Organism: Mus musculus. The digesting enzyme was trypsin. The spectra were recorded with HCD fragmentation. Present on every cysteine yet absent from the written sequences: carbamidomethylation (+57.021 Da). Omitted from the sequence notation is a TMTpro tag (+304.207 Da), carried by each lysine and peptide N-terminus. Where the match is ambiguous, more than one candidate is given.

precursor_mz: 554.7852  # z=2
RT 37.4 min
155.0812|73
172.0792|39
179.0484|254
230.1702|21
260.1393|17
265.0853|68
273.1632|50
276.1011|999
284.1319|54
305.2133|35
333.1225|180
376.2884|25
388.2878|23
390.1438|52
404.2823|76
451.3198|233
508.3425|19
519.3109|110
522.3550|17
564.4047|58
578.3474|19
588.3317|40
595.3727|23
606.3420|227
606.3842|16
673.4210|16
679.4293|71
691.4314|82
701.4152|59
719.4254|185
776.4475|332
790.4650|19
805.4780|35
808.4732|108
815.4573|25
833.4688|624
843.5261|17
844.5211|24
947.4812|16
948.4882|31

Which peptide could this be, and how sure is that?
VDSLGGPC [99%]

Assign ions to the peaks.
179.0484 -> y1; 276.1011 -> y2; 333.1225 -> y3; 390.1438 -> y4; 404.2823 -> b1; 519.3109 -> b2; 606.3420 -> b3; 719.4254 -> b4; 776.4475 -> b5; 833.4688 -> b6; 588.3317 -> b3-H2O; 701.4152 -> b4-H2O; 815.4573 -> b6-H2O; 376.2884 -> a1; 578.3474 -> a3; 691.4314 -> a4; 805.4780 -> a6; 155.0812 -> internal-GP; 305.2133 -> tag ion

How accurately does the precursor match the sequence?
The m/z should be 554.7850 in theory, so the error is +0.3 ppm.

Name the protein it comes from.
MKIAA0450 protein (mKIAA0450, Q6ZQB0), residues 176 to 183; number of other genes with the same peptide: 1.